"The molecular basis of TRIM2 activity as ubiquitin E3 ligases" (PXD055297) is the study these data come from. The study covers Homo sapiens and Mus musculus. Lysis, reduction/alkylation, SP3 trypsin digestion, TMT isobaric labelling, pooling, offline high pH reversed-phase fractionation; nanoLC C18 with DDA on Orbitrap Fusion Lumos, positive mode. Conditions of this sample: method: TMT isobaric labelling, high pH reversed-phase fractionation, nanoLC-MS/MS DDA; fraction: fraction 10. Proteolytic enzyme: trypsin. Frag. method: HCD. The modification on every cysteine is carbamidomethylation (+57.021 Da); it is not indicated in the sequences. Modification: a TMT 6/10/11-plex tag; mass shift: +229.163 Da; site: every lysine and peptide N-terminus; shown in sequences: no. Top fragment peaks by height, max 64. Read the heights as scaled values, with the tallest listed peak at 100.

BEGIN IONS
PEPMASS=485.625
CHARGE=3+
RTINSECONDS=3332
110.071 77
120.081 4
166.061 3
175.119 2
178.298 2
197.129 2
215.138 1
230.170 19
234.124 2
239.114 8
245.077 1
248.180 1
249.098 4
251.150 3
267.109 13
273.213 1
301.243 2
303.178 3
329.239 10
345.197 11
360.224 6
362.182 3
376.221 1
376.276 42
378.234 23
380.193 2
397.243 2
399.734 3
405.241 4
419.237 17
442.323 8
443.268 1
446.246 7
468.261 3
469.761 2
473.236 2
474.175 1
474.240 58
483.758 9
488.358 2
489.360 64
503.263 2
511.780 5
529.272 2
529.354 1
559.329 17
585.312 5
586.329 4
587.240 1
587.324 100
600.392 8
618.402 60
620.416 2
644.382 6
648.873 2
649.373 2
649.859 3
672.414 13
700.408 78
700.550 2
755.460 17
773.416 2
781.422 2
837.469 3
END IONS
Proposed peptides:
1. DELIHELK, probability 99%
Modifications: only the fixed ones | Elemental formula: C60[13C]8H113N13[15N]2O19 | Matched intensity: 85% | Bond coverage: 7 of 7 | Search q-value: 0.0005 | Measured neutral mass: 1453.853 Da | Residues whose order the peaks leave open: none
Interpreted peaks: 376.276 y1; 489.360 y2; 618.402 y3; 755.460 y4; 378.234 y4 2+; 345.197 b1; 474.240 b2; 587.324 b3; 700.408 b4; 837.469 b5; 419.237 b5 2+; 483.758 b6 2+; 600.392 y3-H2O; 446.246 a2; 559.329 a3; 672.414 a4; 239.114 internal HE-CO; 249.098 internal HE-H2O; 251.150 internal IH; 267.109 internal HE; 362.182 internal IHE-H2O; 380.193 internal IHE; 110.071 imm(H); 230.170 intact tag